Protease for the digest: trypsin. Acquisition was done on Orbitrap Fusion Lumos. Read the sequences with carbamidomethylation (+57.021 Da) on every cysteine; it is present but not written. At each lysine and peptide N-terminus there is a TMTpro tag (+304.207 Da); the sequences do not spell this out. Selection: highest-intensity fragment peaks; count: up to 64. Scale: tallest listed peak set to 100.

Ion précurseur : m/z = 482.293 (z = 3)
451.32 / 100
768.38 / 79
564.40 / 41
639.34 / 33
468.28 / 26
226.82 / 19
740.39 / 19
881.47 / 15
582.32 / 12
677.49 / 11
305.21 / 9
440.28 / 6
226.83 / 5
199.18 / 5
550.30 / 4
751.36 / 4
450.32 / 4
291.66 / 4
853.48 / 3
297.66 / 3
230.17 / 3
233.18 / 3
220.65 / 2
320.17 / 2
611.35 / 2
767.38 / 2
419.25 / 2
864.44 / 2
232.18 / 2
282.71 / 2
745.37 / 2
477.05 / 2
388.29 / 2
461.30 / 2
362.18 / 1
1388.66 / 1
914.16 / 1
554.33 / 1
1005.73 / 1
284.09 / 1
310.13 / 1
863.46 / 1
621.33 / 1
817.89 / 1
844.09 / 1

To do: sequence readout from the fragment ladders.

The precursor at m/z 482.293, charge 3+, has a neutral mass of 1443.857 Da.

y ladder, starting at 19.018 for water plus a proton, read from the C-terminus:
y1 451.32: +432.30 = K(+304.21)
y2 564.40: +113.08 = L/I
y3 677.49: +113.09 = L/I
Subtract the last y ion from the whole peptide (MH+): 767.37 = an unresolved gap

From the N-terminus, the b series, with one proton (1.007) as its origin:
b1 468.28: +467.27 = Y with the terminal +304.21
b2 582.32: +114.04 = N
b3 639.34: +57.02 = G
b4 768.38: +129.04 = E
b5 881.47: +113.09 = L/I
Last b -> MH+ - H2O (whole peptide): 545.38 = tentatively K(+304.21) + L/I, order unknown

This spectrum was matched to YNGELIK, which has a computed mass of 1443.858 Da. The steps do not tell L from I, so the letters chosen there are not shown by the ladders.

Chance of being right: 0.99
Explained peaks: {"y1": 451.32, "y2": 564.40, "y2²⁺": 282.71, "y3": 677.49, "b1": 468.28, "b2": 582.32, "b3": 639.34, "b4": 768.38, "b5": 881.47, "b3-H2O": 621.33, "b4-NH3": 751.36, "b5-H2O": 863.46, "b5-NH3": 864.44, "a1": 440.28, "a3": 611.35, "a4": 740.39, "a5": 853.48, "cleaved tag": 305.21}